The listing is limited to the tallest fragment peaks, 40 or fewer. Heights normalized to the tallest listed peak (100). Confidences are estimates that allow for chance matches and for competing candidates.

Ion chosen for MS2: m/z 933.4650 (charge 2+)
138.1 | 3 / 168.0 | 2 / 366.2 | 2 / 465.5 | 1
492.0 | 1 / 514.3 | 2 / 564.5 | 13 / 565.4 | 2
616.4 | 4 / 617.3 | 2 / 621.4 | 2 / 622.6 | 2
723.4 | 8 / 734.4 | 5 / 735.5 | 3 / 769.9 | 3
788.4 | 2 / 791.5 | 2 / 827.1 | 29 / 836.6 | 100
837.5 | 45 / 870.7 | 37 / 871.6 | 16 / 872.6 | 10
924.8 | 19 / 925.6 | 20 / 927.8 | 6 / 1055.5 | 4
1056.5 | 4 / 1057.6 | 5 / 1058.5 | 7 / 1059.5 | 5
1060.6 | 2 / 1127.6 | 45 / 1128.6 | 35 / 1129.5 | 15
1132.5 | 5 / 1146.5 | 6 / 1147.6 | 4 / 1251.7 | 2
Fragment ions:
y12	1132.5
y15(2+) +HRL	769.9
b5	621.4
b6 +L	734.4
b15(2+)	788.4
b8-H2O	870.7
precursor-H2O(2+)	924.8
b8-H2O+i	871.6
Hits: {"DLVHRLPGGNNSNNSGSK": "90%"}
PTMs: none
Monoisotopic mass: 1864.9140 Da
Precursor error: +0.8 ppm
Intensity explained: 19%
Cleavages seen: 4 of 17
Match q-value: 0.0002
Organism: Mus musculus
Precursor neutral mass: 1864.915 Da
Order taken from the database: D1-V3, H4-R5, P7-S15, G16-K18

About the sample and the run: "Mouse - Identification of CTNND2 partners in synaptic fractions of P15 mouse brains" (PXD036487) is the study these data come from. The sample is from Mus musculus. The sample: strain: Swiss; material: brain synaptic membrane fraction; time: postnatal day 15. Digestion: trypsin. How were the spectra acquired? On Orbitrap Fusion, using HCD. Fragment tolerance: 0.5 m/z.